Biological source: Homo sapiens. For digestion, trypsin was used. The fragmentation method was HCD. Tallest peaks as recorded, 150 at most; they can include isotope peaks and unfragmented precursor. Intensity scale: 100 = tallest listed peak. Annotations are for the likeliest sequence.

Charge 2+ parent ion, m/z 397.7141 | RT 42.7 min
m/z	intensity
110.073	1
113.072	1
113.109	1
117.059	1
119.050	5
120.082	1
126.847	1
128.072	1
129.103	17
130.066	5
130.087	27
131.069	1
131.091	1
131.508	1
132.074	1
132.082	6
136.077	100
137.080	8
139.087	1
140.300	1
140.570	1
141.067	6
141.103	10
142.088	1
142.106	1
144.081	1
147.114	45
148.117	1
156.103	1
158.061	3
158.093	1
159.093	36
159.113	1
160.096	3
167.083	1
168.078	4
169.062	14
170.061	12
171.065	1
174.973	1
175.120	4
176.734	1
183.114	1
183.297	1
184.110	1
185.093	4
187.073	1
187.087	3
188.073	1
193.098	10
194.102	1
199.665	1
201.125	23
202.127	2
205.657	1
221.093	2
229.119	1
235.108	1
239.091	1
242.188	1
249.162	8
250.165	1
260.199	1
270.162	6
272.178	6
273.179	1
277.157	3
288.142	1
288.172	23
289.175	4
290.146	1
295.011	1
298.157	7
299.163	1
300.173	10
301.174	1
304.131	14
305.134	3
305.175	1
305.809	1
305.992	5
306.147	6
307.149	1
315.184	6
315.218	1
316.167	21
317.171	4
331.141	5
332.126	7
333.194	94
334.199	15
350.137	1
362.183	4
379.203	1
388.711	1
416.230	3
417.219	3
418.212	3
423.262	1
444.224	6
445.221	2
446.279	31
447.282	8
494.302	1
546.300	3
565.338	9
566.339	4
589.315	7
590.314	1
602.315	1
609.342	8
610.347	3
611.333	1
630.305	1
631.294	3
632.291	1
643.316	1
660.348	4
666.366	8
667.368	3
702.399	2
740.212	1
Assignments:
ion	m/z
y1 +K	147.114
y2 +W	333.194
y3 +L	446.279
y4 +Y	609.342
y4(2+)	305.175
y5 +G	666.366
y1-H2O	129.103
y1-NH3	130.087
y2-H2O	315.184
y2-NH3	316.167
b2-H2O	168.078
b2-NH3	169.062
b3-H2O	331.141
b3-NH3	332.126
b4-H2O	444.224
b5-H2O	630.305
b5-NH3	631.294
a2	158.093
precursor-H2O(2+)	388.711
internal GY-CO	193.098
internal GY	221.093
internal YL-CO	249.162
internal LW-CO	272.178
internal YL	277.157
internal LW	300.173
imm. Y	136.077
imm. W	159.093
y1-NH3+i	131.091
imm. Y+i	137.080
y1+i	148.117
imm. W+i	160.096
internal GY-CO+i	194.102
internal YL-CO+i	250.165
internal LW-CO+i	273.179
internal LW+i	301.174
y2-NH3+i	317.171
y2+i	334.199
y3+i	447.282
y4+i	610.347
y5+i	667.368
Proposed peptide: QGYLWK (secure)
Elemental formula: C39H55N9O9
Calculated mass: 793.4123 Da
Error: +1.7 ppm